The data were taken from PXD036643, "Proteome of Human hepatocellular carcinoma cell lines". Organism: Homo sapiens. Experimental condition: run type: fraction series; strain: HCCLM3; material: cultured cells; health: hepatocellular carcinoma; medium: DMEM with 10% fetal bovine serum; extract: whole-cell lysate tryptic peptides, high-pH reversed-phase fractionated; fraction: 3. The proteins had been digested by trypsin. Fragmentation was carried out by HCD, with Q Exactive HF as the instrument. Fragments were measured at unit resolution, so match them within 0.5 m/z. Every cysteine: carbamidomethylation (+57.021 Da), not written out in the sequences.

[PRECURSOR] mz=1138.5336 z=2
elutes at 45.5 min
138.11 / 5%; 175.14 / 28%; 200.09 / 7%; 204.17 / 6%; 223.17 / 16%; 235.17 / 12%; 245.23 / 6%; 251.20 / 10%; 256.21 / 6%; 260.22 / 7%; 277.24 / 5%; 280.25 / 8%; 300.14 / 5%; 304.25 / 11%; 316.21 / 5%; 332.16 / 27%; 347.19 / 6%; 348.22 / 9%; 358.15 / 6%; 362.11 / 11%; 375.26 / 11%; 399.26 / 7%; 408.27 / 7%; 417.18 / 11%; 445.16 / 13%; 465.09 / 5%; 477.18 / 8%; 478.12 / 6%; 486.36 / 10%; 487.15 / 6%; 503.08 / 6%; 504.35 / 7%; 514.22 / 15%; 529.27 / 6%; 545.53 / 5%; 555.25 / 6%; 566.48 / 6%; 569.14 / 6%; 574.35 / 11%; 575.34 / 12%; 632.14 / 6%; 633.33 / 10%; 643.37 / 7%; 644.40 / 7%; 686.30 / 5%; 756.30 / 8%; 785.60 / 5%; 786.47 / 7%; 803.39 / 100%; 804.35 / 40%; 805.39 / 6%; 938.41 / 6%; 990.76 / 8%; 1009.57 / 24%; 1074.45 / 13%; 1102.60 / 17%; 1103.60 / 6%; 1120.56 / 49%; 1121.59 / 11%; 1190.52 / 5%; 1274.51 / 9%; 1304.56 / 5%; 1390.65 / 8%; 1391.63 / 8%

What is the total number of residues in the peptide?
The peptide is 21 residues long.

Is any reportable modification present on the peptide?
No, none.

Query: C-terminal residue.
R (arginine).

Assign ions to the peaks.
y7 803.39, y7 isotope 804.35, y1 175.14, y10 1102.60, b5-NH3 514.22, y20²⁺ 1074.45, y5 575.34, y2 304.25, y3 375.26, y4-H2O 486.36, y13 1390.65, y13 isotope 1391.63, b3-NH3 280.25, y18²⁺ 990.76, b7-NH3 756.30, b2 200.09, b6 644.40, y4 504.35, y12-H2O²⁺ 643.37, y10 isotope 1103.60, y3-NH3 358.15

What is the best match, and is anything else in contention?
QAPPHIELSNSSPDPMAEAER
ID confidence: 99%
Also possible: none close

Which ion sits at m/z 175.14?
What appears at m/z 175.14 is y1, namely the last residue (R), charge 1+.

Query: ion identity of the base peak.
The peak at m/z 803.39 comes from y7, that is, the last 7 residues (PMAEAER), charge 1+.